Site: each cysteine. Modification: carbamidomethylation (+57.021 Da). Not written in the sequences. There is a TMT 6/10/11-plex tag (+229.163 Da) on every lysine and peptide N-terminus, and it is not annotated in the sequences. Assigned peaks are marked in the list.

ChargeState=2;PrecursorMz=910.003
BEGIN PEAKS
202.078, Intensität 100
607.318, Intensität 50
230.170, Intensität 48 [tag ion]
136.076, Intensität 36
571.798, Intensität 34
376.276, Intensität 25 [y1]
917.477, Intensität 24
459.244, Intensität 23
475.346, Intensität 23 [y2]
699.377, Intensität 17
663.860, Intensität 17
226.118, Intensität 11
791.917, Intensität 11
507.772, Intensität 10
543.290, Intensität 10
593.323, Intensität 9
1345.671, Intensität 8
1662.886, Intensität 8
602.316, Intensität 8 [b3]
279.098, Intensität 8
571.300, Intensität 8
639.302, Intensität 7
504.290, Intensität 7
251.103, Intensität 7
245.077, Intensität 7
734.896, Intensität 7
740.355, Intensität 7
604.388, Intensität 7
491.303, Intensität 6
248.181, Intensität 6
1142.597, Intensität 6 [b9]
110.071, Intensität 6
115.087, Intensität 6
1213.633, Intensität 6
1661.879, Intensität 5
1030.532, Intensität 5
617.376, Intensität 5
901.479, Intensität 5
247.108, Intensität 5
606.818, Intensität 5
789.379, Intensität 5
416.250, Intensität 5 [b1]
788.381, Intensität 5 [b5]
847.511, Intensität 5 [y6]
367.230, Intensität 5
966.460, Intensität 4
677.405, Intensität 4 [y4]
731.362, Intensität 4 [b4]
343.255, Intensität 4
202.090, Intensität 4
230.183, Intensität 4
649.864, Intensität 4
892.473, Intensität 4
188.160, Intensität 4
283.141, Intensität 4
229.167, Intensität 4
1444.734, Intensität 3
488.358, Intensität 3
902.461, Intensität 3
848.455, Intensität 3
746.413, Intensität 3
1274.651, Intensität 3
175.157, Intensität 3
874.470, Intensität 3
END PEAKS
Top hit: WGEEGIAGISDVK
Estimated confidence: 90%
Modified residues: only the fixed ones
Observed mass: 1817.991 Da

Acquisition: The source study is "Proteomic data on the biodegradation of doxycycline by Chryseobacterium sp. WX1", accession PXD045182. The sample was prepared from Chryseobacterium sp. P567. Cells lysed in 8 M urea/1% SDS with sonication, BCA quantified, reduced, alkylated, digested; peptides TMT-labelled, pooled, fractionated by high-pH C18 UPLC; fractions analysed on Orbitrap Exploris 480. Conditions of this sample: strain: WX1; material: cells; time: 24 h; medium: doxycycline degradation medium. Protease used: trypsin. The peptide ions were fragmented by HCD; the mass spectrometer was Orbitrap Exploris 480.